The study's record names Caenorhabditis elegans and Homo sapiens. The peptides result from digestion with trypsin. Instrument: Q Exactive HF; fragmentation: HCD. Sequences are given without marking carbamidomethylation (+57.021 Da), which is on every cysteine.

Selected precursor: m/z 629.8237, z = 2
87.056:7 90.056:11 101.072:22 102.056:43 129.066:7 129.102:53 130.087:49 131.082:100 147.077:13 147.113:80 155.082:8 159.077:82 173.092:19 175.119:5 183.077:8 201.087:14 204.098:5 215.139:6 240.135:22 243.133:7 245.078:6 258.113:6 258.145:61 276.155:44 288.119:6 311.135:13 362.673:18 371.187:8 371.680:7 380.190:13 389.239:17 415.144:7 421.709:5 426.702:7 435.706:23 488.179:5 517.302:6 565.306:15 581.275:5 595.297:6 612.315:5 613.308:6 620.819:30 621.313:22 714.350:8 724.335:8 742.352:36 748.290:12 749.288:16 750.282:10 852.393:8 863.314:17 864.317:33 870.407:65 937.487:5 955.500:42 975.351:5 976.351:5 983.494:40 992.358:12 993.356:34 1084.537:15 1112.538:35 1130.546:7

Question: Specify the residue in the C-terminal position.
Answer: K, that is, lysine.

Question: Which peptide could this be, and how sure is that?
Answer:
#1 EAQRQEQIEK 99%

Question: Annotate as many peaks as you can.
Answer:
* 147.113 = y1+
* 870.407 = b7+
* 258.145 = y2-H2O+
* 129.102 = y1-H2O+
* 130.087 = y1-NH3+
* 276.155 = y2+
* 102.056 = a1+
* 955.500 = a8+
* 983.494 = b8+
* 742.352 = b6+
* 1112.538 = b9+
* 620.819 = parent-H2O++
* 435.706 = b7++
* 101.072 = imm. Q
* 621.313 = parent-NH3++
* 173.092 = a2+
* 362.673 = b6-H2O++
* 389.239 = y3+
* 1084.537 = a9+
* 565.306 = y9++
* 201.087 = b2+
* 311.135 = b3-H2O+
* 724.335 = b6-H2O+
* 183.077 = b2-H2O+
* 714.350 = a6+
* 852.393 = b7-H2O+
* 371.680 = b6++
* 243.133 = int. IE
* 426.702 = b7-H2O++
* 613.308 = b5+
* 595.297 = b5-H2O+
* 517.302 = y4+
* 215.139 = int. IE-CO

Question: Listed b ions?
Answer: b2, b5, b6, b7, b8 and b9.

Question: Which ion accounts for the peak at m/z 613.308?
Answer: Peak m/z 613.308 -> b5+: the first 5 residues (EAQRQ), charge 1+.

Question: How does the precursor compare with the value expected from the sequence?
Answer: By calculation the m/z is 629.8229, which means an error of +1.2 ppm.

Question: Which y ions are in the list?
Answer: y1, y2, y3, y4 and y9.